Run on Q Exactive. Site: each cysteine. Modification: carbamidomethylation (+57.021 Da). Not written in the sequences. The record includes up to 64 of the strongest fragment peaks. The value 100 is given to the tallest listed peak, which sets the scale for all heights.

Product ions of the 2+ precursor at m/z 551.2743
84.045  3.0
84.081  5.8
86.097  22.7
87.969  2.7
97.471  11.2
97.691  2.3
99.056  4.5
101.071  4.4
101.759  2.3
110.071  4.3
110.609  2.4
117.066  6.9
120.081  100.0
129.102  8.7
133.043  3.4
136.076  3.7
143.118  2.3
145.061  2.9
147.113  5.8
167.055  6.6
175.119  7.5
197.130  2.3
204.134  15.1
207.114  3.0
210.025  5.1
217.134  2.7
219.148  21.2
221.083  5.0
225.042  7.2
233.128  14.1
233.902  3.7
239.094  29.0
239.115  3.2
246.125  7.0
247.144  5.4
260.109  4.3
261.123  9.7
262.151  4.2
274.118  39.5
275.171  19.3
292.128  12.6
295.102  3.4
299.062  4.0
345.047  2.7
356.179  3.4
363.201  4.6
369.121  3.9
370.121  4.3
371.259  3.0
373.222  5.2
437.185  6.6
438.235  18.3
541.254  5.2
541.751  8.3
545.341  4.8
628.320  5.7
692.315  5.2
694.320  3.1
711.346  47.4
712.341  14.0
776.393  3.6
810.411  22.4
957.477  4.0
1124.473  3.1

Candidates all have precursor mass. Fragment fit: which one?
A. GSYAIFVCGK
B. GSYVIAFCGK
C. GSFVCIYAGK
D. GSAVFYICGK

C: GSFVCIYAGK. A count of matched b and y ions gives 4 for A, 4 for B, 10 for C and 4 for D.

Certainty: 99%
Marked peaks:
120.081: imm F
711.346: y6
274.118: b3-H2O
86.097: imm L/I
810.411: y7
219.148: FV-CO internal
275.171: y3
438.235: y4
204.134: y2
712.341: y6 isotope
292.128: b3
129.102: y1-H2O
117.066: a2
437.185: CIY internal
84.081: imm K-NH3
147.113: y1
247.144: FV internal
260.109: VC internal
957.477: y8
136.076: imm Y
133.043: imm C(cam)
356.179: y6++
694.320: y6-NH3
145.061: b2